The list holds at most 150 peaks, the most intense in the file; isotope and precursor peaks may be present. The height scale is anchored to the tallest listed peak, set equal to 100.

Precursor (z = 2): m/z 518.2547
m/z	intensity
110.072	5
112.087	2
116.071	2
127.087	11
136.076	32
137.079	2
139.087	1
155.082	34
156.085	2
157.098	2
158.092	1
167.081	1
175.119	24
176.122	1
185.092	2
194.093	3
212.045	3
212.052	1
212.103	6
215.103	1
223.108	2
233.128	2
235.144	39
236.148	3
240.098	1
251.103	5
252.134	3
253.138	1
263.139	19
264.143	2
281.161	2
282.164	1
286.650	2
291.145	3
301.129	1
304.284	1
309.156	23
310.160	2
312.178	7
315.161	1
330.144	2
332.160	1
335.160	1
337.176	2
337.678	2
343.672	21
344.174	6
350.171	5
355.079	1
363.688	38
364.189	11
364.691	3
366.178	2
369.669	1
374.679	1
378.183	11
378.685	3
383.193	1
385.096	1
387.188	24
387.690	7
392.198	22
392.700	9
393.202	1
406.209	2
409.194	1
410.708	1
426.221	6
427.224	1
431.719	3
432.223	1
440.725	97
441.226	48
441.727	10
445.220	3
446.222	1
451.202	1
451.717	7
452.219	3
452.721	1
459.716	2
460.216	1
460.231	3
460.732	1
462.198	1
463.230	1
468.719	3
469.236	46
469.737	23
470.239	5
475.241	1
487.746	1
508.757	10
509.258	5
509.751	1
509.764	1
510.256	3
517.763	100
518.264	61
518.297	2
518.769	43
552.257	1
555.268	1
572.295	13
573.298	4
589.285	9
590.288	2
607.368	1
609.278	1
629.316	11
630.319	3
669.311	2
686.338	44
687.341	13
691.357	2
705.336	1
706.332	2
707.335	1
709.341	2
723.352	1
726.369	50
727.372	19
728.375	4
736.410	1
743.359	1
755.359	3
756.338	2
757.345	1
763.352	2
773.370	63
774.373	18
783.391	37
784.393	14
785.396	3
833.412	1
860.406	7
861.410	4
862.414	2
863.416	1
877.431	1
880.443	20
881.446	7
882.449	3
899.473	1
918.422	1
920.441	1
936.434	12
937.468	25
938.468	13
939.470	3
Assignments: 175.119 (y1 +R) | 312.178 (y2 +H) | 426.221 (y3 +N) | 589.285 (y4 +Y) | 686.338 (y5 +P) | 343.672 (y5++) | 773.370 (y6 +S) | 387.188 (y6++) | 936.434 (y7 +Y) | 468.719 (y7++) | 263.139 (b2 +VY) | 350.171 (b3 +S) | 158.092 (y1-NH3) | 409.194 (y3-NH3) | 669.311 (y5-NH3) | 335.160 (y5-NH3++) | 755.359 (y6-H2O) | 756.338 (y6-NH3) | 378.183 (y6-H2O++) | 918.422 (y7-H2O) | 459.716 (y7-H2O++) | 332.160 (b3-H2O) | 235.144 (a2) | 462.198 (int SPYN) | 110.072 (Imm-H) | 112.087 (Imm-R-NH3) | 136.076 (Imm-Y) | 137.079 (Imm-Y M+1) | 176.122 (y1 M+1) | 236.148 (a2 M+1) | 264.143 (b2 M+1) | 344.174 (y5++ M+1) | 378.685 (y6-H2O++ M+1) | 387.690 (y6++ M+1) | 427.224 (y3 M+1) | 460.216 (y7-H2O++ M+1) | 590.288 (y4 M+1) | 687.341 (y5 M+1) | 757.345 (y6-NH3 M+1) | 774.373 (y6 M+1)
Proposed peptide: VYSPYNHR (0.99)
Modifications: none; Formula: C47H66N14O13; Monoisotopic mass: 1034.4934 Da; Precursor error: +1.4 ppm; Share of listed intensity explained: 29%; Species: Homo sapiens

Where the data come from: The sample derives from Homo sapiens. Sample conditions: strain: U2OS; material: cells; method: Q Exactive HF; fraction: F3. Enzyme: trypsin. The spectra were recorded with HCD fragmentation.